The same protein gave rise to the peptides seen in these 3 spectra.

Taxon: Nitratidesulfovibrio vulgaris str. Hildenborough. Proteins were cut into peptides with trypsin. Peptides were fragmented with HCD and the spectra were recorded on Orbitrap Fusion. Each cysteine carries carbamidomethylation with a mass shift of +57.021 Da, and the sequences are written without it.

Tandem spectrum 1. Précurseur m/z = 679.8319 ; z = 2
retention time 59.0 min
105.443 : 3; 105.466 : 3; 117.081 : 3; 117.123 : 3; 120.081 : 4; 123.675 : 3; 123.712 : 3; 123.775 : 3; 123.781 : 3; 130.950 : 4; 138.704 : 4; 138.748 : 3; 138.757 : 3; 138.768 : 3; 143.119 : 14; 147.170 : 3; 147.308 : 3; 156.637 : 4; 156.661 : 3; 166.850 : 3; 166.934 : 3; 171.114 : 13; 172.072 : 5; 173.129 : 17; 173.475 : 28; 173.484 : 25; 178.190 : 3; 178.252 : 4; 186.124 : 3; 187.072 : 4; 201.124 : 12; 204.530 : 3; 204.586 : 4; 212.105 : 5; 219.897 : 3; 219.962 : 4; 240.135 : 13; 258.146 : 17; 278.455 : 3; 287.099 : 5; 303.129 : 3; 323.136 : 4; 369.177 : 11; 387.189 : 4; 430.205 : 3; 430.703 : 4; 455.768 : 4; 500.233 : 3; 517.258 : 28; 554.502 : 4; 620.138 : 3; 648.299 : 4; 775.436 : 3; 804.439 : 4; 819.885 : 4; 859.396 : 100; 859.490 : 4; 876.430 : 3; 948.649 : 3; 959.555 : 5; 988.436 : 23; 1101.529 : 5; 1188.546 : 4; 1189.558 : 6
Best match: GISIEPNMPGMGR
Reliability: secure, 99%
Annotation: y5 at 517.258, y6 +M at 648.299, y8 +PN at 859.396, y8(2+) at 430.205, y9 +E at 988.436, y10 +I at 1101.529, y11 +S at 1188.546, b2 +GI at 171.114, b3 +S at 258.146, y5-17 at 500.233, b3-18 at 240.135, a2 at 143.119, int(IS-28) at 173.129, int(IS) at 201.124, int(PN) at 212.105, y11 M+1 at 1189.558

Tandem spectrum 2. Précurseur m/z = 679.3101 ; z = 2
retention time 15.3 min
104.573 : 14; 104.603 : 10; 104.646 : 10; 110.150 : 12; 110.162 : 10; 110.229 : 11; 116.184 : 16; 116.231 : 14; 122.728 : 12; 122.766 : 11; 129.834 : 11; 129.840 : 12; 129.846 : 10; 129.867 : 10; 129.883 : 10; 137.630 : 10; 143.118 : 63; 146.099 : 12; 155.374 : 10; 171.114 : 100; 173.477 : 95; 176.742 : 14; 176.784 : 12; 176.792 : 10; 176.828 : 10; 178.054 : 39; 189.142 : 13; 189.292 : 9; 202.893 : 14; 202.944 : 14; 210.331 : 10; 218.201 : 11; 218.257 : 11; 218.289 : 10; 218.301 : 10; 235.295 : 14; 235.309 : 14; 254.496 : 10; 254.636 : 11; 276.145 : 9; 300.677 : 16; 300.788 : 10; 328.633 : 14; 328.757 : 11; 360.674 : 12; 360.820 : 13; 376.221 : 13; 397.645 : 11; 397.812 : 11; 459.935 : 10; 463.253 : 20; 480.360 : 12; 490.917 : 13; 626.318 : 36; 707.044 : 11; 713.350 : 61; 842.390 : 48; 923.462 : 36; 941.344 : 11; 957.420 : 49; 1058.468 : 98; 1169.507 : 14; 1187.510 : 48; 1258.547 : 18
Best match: VAETDESYSGTAK
Reliability: secure, 99%
Annotation: y4 at 376.221, y5 +S at 463.253, y6 +Y at 626.318, y7 +S at 713.350, y8 +E at 842.390, y9 +D at 957.420, y10 +T at 1058.468, y11 +E at 1187.510, y12 +A at 1258.547, b2 +VA at 171.114, y11-18 at 1169.507, a2 at 143.118

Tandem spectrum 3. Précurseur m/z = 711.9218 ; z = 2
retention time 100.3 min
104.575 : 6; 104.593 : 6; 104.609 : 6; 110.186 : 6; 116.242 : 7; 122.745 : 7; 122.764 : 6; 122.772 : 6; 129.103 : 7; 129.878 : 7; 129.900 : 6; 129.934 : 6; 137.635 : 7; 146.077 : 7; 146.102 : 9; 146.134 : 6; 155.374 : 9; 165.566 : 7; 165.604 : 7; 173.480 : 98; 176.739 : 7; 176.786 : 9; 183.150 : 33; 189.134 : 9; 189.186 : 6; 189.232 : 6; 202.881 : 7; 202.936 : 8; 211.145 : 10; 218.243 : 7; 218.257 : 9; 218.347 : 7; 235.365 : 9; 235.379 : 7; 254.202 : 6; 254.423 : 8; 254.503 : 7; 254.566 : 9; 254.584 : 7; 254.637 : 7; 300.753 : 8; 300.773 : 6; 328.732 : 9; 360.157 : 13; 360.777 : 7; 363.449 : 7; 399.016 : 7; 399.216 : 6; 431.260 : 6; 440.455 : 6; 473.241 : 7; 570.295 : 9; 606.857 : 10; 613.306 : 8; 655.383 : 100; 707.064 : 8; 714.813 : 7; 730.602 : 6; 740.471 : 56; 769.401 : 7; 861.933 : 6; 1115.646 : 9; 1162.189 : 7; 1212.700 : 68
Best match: LPPDFIPVLVGQK
Reliability: secure, 99%
Annotation: y4 at 431.260, y7 +PVL at 740.471, y10 +DFI at 1115.646, y11 +P at 1212.700, y11(2+) at 606.857, y12(2+) +P at 655.383, b2 +LP at 211.145, b5 +PDF at 570.295, y1-18 at 129.103, a2 at 183.150, int(PDF) at 360.157, int(PDFI) at 473.241

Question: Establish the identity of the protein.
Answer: FG-GAP repeat protein (DVU_3190, Q725K4).

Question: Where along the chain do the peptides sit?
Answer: LPPDFIPVLVGQK (313-325), VAETDESYSGTAK (396-408), GISIEPNMPGMGR (409-421).

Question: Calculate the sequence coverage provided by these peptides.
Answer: 7% (39 of 555 residues).